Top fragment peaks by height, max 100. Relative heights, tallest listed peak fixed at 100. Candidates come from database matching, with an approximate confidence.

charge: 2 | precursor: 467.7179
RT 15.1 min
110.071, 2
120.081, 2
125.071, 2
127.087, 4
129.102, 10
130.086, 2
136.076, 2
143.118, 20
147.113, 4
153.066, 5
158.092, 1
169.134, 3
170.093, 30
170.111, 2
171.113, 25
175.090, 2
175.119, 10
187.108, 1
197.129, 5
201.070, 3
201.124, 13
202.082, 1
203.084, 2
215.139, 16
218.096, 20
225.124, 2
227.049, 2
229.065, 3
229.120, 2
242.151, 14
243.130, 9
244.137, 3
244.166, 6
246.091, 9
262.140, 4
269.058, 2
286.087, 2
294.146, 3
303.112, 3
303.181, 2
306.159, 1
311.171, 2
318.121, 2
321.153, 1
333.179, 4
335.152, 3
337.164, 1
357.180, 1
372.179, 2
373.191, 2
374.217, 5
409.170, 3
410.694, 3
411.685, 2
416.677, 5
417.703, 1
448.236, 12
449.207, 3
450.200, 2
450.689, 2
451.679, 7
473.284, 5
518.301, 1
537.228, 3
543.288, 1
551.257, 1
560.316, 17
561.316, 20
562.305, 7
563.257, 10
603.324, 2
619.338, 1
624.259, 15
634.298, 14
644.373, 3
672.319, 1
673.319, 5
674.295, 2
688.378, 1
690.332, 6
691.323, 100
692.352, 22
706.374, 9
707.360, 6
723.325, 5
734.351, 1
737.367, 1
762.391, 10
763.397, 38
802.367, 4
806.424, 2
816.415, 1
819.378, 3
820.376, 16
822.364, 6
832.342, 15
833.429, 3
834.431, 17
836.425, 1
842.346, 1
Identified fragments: 175.119 is y1; 306.159 is y2; 409.170 is y3; 537.228 is y4; 624.259 is y5; 723.325 is y6; 820.376 is y7; 410.694 is y7 2+; 311.171 is b3; 158.092 is y1-NH3; 802.367 is y7-H2O; 294.146 is b3-NH3
Plausible peptides:
1. NPVSQCMR, fairly confident
Formula: C36H63N13O12S2 | Calculated monoisotopic mass: 933.4161 Da | Matched intensity: 9% | From protein: TAR DNA-binding protein 43 (Tardbp, Q921F2) | Protein positions: 45-52 | Order not shown by the fragments: none

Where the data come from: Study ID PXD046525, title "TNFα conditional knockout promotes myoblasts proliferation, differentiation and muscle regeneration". The sample material stems from Mus musculus. The sample was digested using trypsin. MS/MS on Orbitrap Exploris 480, fragmentation by HCD.